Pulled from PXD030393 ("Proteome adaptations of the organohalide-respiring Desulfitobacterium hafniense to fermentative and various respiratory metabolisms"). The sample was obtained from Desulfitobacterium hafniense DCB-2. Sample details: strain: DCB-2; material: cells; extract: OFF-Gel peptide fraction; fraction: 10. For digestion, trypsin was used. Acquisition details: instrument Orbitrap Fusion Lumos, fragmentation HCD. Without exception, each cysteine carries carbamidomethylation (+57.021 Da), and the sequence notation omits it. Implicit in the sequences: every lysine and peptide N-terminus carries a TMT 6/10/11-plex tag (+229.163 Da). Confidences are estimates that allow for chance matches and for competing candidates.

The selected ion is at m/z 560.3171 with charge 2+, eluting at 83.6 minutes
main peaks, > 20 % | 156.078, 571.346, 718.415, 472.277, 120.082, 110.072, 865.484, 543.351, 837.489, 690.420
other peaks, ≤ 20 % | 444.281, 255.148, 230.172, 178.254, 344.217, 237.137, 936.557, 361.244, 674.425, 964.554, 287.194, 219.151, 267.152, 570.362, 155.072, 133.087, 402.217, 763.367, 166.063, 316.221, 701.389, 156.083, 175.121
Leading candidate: GGQVFFVH
Assignment confidence: 0.99
Theoretical neutral mass: 1118.6076 Da | Explained intensity: 95% | Measured neutral mass: 1118.620 Da
Identified fragments: {"Imm-H": 110.072, "Imm-F": 120.082, "y1": 156.078, "whole tag": 230.172, "y2-H2O": 237.137, "y2": 255.148, "b1": 287.194, "a2": 316.221, "b2": 344.217, "y3": 402.217, "a3": 444.281, "b3": 472.277, "a4": 543.351, "b4": 571.346, "a5": 690.420, "b5-NH3": 701.389, "b5": 718.415, "a6": 837.489, "b6": 865.484, "a7": 936.557, "b7": 964.554}